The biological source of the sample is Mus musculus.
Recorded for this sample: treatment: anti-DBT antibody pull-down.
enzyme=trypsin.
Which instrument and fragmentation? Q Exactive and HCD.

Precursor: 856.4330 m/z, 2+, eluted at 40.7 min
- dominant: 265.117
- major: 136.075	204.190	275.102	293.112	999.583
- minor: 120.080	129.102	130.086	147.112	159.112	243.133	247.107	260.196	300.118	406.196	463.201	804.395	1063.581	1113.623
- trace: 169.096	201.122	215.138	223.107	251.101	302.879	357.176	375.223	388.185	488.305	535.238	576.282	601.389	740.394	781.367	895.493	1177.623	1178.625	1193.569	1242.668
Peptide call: [Acetyl]-SYLENPAFM[Oxidation]LLDLK
Posterior probability: 85%
Other candidates: anything else [15%]
Chemical formula: C79H122N16O24S | Calculated mass: 1710.8539 Da | Error: -1.4 ppm | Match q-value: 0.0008 | From protein: Lipoamide acyltransferase component of branched-chain alpha-keto acid dehydrogenase complex, mitochondrial (Dbt, P53395) | Position in protein: 469-482 | Organism: Mus musculus | Observed mass: 1710.851 Da
Peak assignments: 265.117 is a2, 293.112 is b2, 136.075 is immonium Y, 275.102 is b2-H2O, 999.583 is y9-CH4SO, 120.080 is immonium F, 1063.581 is y9, 243.133 is internal-LE, 406.196 is b3, 147.112 is y1, 260.196 is y2, 129.102 is y1-H2O, 463.201 is internal-PAFM[Oxidation], 1113.623 is y10-CH4SO, 130.086 is y1-NH3, 375.223 is y3, 388.185 is b3-H2O, 357.176 is internal-LEN, 488.305 is y4, 1178.625 is y10 isotope, 1177.623 is y10, 535.238 is b4, 601.389 is y5, 1242.668 is y11-CH4SO, 895.493 is y7, 576.282 is internal-PAFM[Oxidation]L, 215.138 is internal-LE-CO, 169.096 is internal-PA